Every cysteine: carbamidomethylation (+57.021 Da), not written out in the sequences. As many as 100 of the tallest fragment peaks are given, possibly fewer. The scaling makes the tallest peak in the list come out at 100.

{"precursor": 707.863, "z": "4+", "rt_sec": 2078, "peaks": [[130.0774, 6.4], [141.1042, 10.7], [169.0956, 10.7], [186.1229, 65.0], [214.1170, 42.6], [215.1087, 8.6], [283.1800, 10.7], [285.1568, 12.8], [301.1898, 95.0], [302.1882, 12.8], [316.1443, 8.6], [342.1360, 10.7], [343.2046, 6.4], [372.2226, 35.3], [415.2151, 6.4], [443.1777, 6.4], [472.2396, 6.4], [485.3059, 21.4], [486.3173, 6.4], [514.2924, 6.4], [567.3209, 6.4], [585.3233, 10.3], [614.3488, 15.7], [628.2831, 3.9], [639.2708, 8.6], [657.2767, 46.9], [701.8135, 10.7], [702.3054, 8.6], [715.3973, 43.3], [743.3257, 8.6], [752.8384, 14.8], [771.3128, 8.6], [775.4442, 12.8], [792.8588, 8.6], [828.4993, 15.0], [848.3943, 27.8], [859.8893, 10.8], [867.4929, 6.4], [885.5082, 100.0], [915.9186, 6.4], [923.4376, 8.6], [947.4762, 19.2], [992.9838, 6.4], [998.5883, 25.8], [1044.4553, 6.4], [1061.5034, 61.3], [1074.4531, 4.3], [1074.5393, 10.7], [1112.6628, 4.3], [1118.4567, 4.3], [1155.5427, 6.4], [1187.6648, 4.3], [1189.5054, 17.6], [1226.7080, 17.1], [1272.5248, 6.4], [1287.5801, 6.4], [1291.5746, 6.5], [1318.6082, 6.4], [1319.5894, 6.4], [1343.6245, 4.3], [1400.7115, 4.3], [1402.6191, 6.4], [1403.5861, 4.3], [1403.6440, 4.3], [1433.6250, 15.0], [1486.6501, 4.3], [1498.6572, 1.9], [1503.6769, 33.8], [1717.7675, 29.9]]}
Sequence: NVADYDRINPEDTVDILGLTELAPGK [99%]
PTMs: none
Chemical formula: C123H198N32O44
Theoretical neutral mass: 2827.4240 Da
Intensity explained: 68%
Bonds covered: 16 of 25
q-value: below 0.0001
Residues the ladder does not order: N1-V2, D4-I8, P10-E11, G18-L19, P24-K26
Annotation: internal AP 169.0956, a(2)+ 186.1229, b(2)+ 214.1170, b(3)+ 285.1568, y(3)+ 301.1898, y(4)+ 372.2226, internal TELA 415.2151, internal PEDT 443.1777, y(5)+ 485.3059, y(6)+ 614.3488, internal PEDTVD 657.2767, b(12)++ 701.8135, y(7)+ 715.3973, b(13)-H2O++ 743.3257, b(14)-H2O++ 792.8588, y(9)-H2O+ 867.4929, y(9)+ 885.5082, b(16)++ 915.9186, b(8)+ 947.4762, y(10)+ 998.5883, b(9)-NH3+ 1044.4553, b(9)+ 1061.5034, y(12)+ 1226.7080, b(11)+ 1287.5801, b(12)+ 1402.6191, b(13)-NH3+ 1486.6501, b(13)+ 1503.6769, b(15)+ 1717.7675

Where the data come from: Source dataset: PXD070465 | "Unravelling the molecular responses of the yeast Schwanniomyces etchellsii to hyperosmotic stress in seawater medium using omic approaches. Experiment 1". Digestion enzyme: trypsin. For these measurements the instrument was TripleTOF 6600+.